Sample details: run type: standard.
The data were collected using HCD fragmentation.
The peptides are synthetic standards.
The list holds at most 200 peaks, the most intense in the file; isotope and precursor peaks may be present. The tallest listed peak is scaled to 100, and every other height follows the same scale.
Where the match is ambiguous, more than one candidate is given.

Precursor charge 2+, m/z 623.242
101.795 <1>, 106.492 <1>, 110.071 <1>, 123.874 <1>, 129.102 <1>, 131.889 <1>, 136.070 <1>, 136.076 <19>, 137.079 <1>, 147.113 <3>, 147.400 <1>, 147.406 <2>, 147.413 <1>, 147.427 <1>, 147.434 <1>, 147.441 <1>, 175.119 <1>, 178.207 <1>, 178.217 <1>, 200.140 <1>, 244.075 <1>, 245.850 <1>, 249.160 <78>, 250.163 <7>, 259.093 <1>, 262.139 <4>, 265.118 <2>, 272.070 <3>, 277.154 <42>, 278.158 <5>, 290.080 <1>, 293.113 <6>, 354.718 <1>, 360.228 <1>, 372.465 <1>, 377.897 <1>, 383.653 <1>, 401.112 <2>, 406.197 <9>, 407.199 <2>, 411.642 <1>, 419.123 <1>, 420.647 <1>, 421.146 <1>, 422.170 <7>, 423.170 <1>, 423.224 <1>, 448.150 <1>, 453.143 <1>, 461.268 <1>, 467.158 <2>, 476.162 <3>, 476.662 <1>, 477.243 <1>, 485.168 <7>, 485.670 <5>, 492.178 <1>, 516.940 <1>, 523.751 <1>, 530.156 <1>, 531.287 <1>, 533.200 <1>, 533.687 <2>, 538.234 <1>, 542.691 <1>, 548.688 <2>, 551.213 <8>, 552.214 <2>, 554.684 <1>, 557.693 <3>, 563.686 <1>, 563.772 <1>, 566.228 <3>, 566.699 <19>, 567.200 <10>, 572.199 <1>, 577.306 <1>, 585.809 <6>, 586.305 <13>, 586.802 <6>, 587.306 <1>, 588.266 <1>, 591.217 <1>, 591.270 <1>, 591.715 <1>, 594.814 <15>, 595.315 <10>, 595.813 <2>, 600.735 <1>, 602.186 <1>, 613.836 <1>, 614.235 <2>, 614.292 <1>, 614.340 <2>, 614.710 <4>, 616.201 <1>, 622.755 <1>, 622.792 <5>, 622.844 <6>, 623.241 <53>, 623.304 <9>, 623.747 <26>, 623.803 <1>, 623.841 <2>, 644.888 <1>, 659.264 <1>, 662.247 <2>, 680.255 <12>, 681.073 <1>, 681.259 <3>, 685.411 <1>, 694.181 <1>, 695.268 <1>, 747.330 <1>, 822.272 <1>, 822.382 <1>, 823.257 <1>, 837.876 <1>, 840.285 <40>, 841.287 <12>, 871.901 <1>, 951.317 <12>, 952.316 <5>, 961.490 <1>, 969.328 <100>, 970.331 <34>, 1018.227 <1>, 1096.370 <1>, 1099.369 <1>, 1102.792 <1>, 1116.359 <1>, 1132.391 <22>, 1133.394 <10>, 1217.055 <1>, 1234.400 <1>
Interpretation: LYEC[Carbamidomethyl]EEC[Carbamidomethyl]DK
P(correct): 0.99
Could also be: none
Modified residues: carbamidomethylation on C4 and carbamidomethylation on C7
Peak annotations: 147.11 y1+, 262.14 y2+, 422.17 y3+, 551.21 y4+, 680.26 y5+, 840.29 y6+, 420.65 y6++, 969.33 y7+, 485.17 y7++, 1132.39 y8+, 566.70 y8++, 277.15 b2+, 406.20 b3+, 566.23 b4+, 695.27 b5+, 1099.37 b8+, 129.10 y1-H2O+, 533.20 y4-H2O+, 662.25 y5-H2O+, 822.27 y6-H2O+, 823.26 y6-NH3+, 411.64 y6-H2O++, 951.32 y7-H2O+, 476.16 y7-H2O++, 557.69 y8-H2O++, 249.16 a2+, 538.23 a4+, 614.24 parent-H2O++, 623.24 parent++, 259.09 EE internal, 265.12 YE-CO internal, 272.07 EC[Carbamidomethyl]-H2O internal, 290.08 EC[Carbamidomethyl] internal, 293.11 YE internal, 401.11 EC[Carbamidomethyl]E-H2O internal, 419.12 EC[Carbamidomethyl]E internal, 453.14 YEC[Carbamidomethyl] internal, 136.08 imm(Y), 137.08 imm(Y) isotope, 250.16 a2+ isotope, 278.16 b2+ isotope, 407.20 b3+ isotope, 421.15 y6++ isotope, 423.17 y3+ isotope, 476.66 y7-H2O++ isotope, 485.67 y7++ isotope, 552.21 y4+ isotope, 567.20 y8++ isotope, 623.75 parent++ isotope, 681.26 y5+ isotope, 841.29 y6+ isotope, 952.32 y7-H2O+ isotope, 970.33 y7+ isotope, 1133.39 y8+ isotope